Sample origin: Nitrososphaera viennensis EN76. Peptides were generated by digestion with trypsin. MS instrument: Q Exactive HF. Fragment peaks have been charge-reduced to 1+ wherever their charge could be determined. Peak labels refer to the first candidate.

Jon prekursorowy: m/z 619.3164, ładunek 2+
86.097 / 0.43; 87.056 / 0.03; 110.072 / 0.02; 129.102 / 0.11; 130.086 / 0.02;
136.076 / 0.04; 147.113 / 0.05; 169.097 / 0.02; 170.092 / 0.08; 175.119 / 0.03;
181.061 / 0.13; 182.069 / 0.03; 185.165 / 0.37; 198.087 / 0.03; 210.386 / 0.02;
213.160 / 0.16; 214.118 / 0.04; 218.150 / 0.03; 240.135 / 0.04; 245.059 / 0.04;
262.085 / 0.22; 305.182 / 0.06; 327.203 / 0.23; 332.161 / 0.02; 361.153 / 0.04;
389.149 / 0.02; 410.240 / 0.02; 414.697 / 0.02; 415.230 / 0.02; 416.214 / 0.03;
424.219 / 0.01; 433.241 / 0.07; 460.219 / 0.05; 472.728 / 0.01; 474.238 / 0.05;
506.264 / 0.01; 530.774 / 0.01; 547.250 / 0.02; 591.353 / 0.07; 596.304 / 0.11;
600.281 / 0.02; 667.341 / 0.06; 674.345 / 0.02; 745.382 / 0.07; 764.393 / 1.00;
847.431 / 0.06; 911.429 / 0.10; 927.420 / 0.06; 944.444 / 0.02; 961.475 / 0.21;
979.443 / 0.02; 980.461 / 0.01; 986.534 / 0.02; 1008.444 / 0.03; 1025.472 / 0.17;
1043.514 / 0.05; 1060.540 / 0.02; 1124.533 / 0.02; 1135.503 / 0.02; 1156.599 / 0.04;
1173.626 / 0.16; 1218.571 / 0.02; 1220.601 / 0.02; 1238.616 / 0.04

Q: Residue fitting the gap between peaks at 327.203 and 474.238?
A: The interval measures 147.035 and matches methionine (M) with oxidation, residue mass 147.035.

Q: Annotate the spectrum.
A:
mz,ion
764.393,y(7)
86.097,immonium L/I
185.165,a(2)
327.203,b(3)
262.085,internal NM(+15.99)
961.475,y(9)-CH4SO
1025.472,y(9)
213.160,b(2)
596.304,y(5)
129.102,y(1)-H2O
911.429,y(8)
433.241,y(4)
847.431,y(8)-CH4SO
667.341,y(6)
305.182,y(3)
147.113,y(1)
460.219,internal PAYQ
474.238,b(4)
136.076,immonium Y
361.153,internal VNM(+15.99)
214.118,internal VN
218.150,y(2)
416.214,y(4)-NH3
87.056,immonium N
1008.444,y(9)-NH3
130.086,y(1)-NH3
415.230,y(4)-H2O
1060.540,y(10)-CH4SO
1124.533,y(10)
547.250,internal PAYQS
169.097,internal PA
332.161,internal PAY
410.240,b(4)-CH4SO

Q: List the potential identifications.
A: IVNM(+15.99)PAYQSAK
Confidence: secure, 99%

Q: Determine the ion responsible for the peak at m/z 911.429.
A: m/z 911.429: y(8), the last 8 residues (MPAYQSAK), charge 1+.